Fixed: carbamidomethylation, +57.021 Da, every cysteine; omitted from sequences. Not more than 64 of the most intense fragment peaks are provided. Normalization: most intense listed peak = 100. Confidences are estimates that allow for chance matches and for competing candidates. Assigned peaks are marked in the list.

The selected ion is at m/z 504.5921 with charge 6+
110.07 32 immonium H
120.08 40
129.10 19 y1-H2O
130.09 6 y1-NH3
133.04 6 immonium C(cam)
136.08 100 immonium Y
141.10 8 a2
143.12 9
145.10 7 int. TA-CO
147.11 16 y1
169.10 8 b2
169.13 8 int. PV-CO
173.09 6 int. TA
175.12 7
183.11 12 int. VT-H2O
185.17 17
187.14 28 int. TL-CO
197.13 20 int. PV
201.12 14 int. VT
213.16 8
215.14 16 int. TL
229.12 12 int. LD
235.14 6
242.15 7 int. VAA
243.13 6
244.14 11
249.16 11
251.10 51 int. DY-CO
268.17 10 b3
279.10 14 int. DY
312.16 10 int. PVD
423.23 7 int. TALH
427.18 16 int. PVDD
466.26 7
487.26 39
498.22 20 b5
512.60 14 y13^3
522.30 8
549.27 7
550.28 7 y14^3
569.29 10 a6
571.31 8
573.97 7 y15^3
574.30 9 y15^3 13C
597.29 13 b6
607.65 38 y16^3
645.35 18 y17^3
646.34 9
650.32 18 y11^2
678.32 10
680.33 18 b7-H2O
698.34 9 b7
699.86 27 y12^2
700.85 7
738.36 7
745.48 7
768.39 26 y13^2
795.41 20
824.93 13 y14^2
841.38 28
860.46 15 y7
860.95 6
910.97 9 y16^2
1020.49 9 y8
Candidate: APVDDVTLDYLTALHVAAHCGHYRVTK, confident
Modified residues: only the fixed ones; Molecular formula: C134H208N38O40S; Mass error: -1.4 ppm; Explained intensity: 72%; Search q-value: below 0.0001; Order not fixed by the main ion series: A1-P2, L8-Y10, A17-H19, G21-T26

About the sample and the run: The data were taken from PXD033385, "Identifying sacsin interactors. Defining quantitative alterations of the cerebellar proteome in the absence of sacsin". Organisms in this study: Homo sapiens and Mus musculus. The sample: strain: C57BL/6; material: cerebellum; genotype: Sacs knockout; extract: whole tissue lysate (8 M urea); method: Orbitrap Exploris 480. The proteins underwent trypsin digestion. Precursors were fragmented using HCD.